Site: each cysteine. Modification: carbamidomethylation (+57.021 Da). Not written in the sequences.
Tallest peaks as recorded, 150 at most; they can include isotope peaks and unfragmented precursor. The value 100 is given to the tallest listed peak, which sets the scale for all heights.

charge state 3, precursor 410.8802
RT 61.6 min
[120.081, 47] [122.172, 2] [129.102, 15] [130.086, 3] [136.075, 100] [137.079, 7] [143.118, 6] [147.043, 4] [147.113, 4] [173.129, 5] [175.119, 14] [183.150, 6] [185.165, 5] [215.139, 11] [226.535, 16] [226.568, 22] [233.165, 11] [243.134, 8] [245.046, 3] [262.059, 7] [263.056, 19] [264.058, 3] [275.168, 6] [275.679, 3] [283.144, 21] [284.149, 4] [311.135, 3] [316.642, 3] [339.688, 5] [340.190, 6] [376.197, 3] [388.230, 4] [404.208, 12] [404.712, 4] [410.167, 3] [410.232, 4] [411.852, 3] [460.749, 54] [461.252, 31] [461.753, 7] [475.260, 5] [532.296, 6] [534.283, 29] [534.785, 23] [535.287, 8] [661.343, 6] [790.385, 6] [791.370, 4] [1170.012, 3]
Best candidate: YFLEEFARR - 0.99
Bonds covered: 6 of 8
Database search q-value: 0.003
From protein: Phenylalanine--tRNA ligase alpha subunit (pheS, H9UCV2)
Location: 233-241
Taxon: Fervidobacterium pennivorans
Neutral mass: 1229.619 Da
Residues whose order the peaks leave open: F6-R8
Peak annotations: y1 (175.119), y4^2 (275.168), y5^2 (339.688), y6^2 (404.208), y7^2 (460.749), y8^2 (534.283), b2 (311.135), y4-17 (532.296), y5-17 (661.343), y6-17 (790.385), a2 (283.144), int(LE-28) (215.139), int(LE) (243.134), immonium F (120.081), immonium Y (136.075), immonium Y M+1 (137.079), a2 M+1 (284.149), y6^2 M+1 (404.712), y7^2 M+1 (461.252), y7^2 M+2 (461.753), y8^2 M+1 (534.785), y8^2 M+2 (535.287)

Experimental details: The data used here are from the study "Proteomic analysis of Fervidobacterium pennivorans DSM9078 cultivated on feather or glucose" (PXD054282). The sample derives from Fervidobacterium pennivorans DSM 9078. Experimental condition: strain: DSM 9078; genome: CP003260. Digestion was done with trypsin. The instrument was Orbitrap Exploris 480.